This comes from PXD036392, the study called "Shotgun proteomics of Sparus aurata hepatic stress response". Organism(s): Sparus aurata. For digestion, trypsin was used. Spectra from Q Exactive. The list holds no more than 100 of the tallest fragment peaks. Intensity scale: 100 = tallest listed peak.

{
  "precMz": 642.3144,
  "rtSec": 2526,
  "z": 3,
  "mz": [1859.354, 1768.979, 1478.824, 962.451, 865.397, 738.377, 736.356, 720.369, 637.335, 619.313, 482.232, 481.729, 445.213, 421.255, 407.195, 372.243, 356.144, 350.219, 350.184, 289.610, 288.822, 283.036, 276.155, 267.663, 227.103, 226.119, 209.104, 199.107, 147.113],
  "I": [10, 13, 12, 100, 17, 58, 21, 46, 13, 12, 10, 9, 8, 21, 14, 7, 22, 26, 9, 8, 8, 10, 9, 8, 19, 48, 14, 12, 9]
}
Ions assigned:
y1 +K	147.113
y2 +E	276.155
y3 +M	407.195
y6 +ETV	736.356
y7 +E	865.397
y8 +P	962.451
y8^2	481.729
b3 +VLH	350.219
b4 +A	421.255
b6 +SE	637.335
b7 +T	738.377
b7-H2O	720.369
TP internal	199.107
HA internal	209.104
PQ internal	226.119
PE internal	227.103
PEE internal	356.144
y8^2+i	482.232
Suggested sequence: VLHASETPQPEETVMEK, 99%
Theoretical neutral mass: 1923.9248 Da
Precursor error: -1.8 ppm
Intensity explained: 82%
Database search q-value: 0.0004
Protein: 2',3'-cyclic-nucleotide 3'-phosphodiesterase (cnp, A0A671XM69)
Taxon: Sparus aurata
Peptide ends: one end was not made by the enzyme
Residues the ladder does not order: V1-H3, S5-E6, P8-Q9, E12-V14